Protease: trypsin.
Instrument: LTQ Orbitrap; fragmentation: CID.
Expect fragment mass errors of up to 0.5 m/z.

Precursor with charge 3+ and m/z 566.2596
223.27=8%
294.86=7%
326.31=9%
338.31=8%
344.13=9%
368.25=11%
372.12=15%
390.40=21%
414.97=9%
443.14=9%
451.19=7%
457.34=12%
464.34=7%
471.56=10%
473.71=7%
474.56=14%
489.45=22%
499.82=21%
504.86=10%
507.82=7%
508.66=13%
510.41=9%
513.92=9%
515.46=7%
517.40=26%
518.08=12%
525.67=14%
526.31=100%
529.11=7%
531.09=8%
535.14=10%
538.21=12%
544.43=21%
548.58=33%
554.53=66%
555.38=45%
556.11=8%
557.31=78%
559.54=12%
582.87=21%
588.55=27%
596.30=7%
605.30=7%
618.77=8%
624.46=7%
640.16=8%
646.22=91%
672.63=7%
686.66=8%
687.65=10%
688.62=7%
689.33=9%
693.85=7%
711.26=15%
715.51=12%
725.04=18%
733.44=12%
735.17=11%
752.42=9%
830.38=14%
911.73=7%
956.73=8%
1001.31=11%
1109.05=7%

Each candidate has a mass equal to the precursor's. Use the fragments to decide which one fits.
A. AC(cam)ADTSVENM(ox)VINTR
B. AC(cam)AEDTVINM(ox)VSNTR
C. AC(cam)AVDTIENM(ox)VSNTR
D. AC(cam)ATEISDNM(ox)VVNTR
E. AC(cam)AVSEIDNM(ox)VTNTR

AC(cam)ATEISDNM(ox)VVNTR, candidate D. Matched b and y fragment ions: 3 for A, 3 for B, 3 for C, 11 for D and 3 for E.

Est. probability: 99%
Annotated peaks: 390.40 = y3, 489.45 = y4, 588.55 = y5, 294.86 = y5++, 526.31 = y9++, 582.87 = y10++, 646.22 = b6, 515.46 = b5-H2O, 733.44 = b7 or y13++